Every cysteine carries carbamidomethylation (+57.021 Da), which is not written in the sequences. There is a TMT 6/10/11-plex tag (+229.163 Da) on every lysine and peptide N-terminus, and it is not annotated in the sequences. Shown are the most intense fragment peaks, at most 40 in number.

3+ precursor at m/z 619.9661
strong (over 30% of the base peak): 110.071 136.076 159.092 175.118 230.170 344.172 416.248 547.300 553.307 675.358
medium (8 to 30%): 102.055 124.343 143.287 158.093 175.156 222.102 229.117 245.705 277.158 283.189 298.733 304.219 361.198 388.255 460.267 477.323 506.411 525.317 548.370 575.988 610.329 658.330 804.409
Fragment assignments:
175.118: y1
361.198: y2
460.267: y3
547.300: y4
675.358: y5
804.409: y6
416.248: b1
553.307: b2
277.158: b2++
610.329: b3
158.093: y1-NH3
344.172: y2-NH3
658.330: y5-NH3
388.255: a1
525.317: a2
102.055: immonium E
110.071: immonium H
159.092: immonium W
230.170: whole tag
Candidates:
#1 WHGTNDNEQSVWR (prob. 0.99)
Mods: only the fixed ones
Monoisotopic mass: 1856.8757 Da
Precursor error: +0.4 ppm
Matched intensity: 78%
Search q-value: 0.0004
From protein: Tyrosine-protein kinase JAK1 (JAK1, P23458)
Termini: one end was not made by the enzyme
Stretches of unproven order: T4-N7

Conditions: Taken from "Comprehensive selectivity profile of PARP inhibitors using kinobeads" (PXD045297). Sample organism: Homo sapiens. Conditions of this sample: material: lysate mix of HEK293, K-562, HepG2 cells and placenta; method: kinobeads pull-down, TMT labelled. Proteolysis: trypsin.